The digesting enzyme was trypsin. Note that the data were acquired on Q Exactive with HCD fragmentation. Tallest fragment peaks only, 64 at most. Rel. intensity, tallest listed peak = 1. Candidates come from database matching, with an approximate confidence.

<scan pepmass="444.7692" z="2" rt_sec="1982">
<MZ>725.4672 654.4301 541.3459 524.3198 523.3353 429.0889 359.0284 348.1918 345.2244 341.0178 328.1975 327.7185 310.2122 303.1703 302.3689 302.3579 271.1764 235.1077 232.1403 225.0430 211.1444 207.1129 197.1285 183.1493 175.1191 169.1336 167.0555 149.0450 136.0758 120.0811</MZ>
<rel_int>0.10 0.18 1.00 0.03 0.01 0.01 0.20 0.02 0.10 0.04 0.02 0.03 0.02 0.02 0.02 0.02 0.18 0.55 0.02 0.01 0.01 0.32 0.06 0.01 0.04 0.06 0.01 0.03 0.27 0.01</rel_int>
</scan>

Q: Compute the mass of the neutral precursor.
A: 887.524 Da, calculated as (m/z − 1.00728) × 2.

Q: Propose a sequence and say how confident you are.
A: {"YALPVLGR": "firm"}

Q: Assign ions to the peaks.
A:
- y(5), 541.3459
- b(2), 235.1077
- a(2), 207.1129
- immonium Y, 136.0758
- y(5)++, 271.1764
- y(6), 654.4301
- y(7), 725.4672
- y(3), 345.2244
- PV-CO internal, 169.1336
- PV internal, 197.1285
- y(1), 175.1191
- y(5)-NH3, 524.3198
- y(6)++, 327.7185
- y(2), 232.1403
- LPV internal, 310.2122
- b(3), 348.1918
- y(3)-NH3, 328.1975
- LP-CO internal, 183.1493
- LP internal, 211.1444

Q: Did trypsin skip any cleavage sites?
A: No site was missed.

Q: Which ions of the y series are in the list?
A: y1, y2, y3, y5, y6 and y7.

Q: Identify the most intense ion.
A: The signal at m/z 541.3459 is annotated y(5): the last 5 residues (PVLGR), charge 1+.